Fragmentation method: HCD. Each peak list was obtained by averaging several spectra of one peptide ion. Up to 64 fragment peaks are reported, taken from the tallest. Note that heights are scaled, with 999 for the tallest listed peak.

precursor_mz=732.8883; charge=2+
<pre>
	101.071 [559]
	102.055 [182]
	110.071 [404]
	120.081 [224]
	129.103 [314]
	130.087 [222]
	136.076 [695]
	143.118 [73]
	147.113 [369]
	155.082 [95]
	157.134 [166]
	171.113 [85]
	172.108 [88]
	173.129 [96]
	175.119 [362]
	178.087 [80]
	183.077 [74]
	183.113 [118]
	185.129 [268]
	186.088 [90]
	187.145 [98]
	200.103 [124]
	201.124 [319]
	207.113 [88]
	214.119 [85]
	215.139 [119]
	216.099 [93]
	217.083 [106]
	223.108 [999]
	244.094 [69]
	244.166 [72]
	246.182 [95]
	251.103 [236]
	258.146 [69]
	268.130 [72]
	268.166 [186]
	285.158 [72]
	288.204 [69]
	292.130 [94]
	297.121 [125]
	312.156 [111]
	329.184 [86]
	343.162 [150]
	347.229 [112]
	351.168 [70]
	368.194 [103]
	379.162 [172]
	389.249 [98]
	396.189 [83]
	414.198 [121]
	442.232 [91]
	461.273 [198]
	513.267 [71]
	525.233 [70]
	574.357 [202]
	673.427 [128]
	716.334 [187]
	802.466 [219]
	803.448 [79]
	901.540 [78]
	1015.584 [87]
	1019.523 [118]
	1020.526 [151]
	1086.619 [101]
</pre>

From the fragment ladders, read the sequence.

Converting the precursor at m/z 732.8883 (2+) to neutral mass gives 1463.762 Da.

Start at 19.018 (water plus a proton) and follow the y series from the C-terminus:
y1 147.113: +128.095 = K
y2 246.182: +99.069 = V
y3 347.229: +101.047 = T
y4 461.273: +114.044 = N
y5 574.357: +113.084 = L/I
y6 673.427: +99.070 = V
y7 802.466: +129.039 = E
y8 901.540: +99.074 = V
y9 1015.584: +114.044 = N
y10 1086.619: +71.035 = A
From the final y ion to the full peptide (MH+): 378.15 = a gap that this step does not resolve

With a proton (1.007) as the starting point, the b ladder from the N-terminus reads:
b2 251.103: +250.096 = a gap that could be C + F, or S + Y
b3 379.162: +128.059 = Q

So far the sequence reads [gap 250.096]QANVEVLNTVK, with masses in place of the unread parts. Read L as L or I.

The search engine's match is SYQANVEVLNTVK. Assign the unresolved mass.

250.096 Da is SY, whose residues add up to 250.095.
Peptide mass: 1463.762 Da (calculated).

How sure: very strong, 99%
Annotation: 147.113 (y(1)) | 246.182 (y(2)) | 347.229 (y(3)) | 461.273 (y(4)) | 574.357 (y(5)) | 673.427 (y(6)) | 802.466 (y(7)) | 901.540 (y(8)) | 1015.584 (y(9)) | 1086.619 (y(10)) | 251.103 (b(2)) | 379.162 (b(3)) | 129.103 (y(1)-H2O) | 130.087 (y(1)-NH3) | 223.108 (a(2)) | 351.168 (a(3)) | 285.158 (ANV internal) | 329.184 (LNT internal) | 343.162 (NVE internal) | 414.198 (ANVE internal) | 442.232 (NVEV internal) | 101.071 (immonium Q) | 102.055 (immonium E) | 136.076 (immonium Y)